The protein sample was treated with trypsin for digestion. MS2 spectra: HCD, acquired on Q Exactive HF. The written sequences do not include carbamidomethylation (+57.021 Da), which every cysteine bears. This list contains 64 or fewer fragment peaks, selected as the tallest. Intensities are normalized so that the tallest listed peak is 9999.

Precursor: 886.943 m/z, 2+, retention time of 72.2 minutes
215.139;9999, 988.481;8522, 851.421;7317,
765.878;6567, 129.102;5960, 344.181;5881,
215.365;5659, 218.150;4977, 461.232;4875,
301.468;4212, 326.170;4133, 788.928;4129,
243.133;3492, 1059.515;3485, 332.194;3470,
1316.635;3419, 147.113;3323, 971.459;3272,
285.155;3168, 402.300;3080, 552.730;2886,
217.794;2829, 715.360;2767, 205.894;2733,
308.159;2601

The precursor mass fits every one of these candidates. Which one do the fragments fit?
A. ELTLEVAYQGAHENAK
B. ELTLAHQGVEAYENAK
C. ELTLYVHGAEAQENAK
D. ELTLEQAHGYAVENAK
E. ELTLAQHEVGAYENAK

D: ELTLEQAHGYAVENAK.

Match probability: 0.99
Identified fragments:
m/z 215.14: a(2)
m/z 988.48: y(9)
m/z 851.42: y(8)
m/z 765.88: y(14)++
m/z 129.10: y(1)-H2O
m/z 344.18: b(3)
m/z 218.15: y(2)
m/z 461.23: y(4)
m/z 326.17: b(3)-H2O
m/z 243.13: b(2)
m/z 1059.52: y(10)
m/z 332.19: y(3)
m/z 1316.64: y(12)
m/z 147.11: y(1)
m/z 971.46: y(9)-NH3
m/z 715.36: y(13)++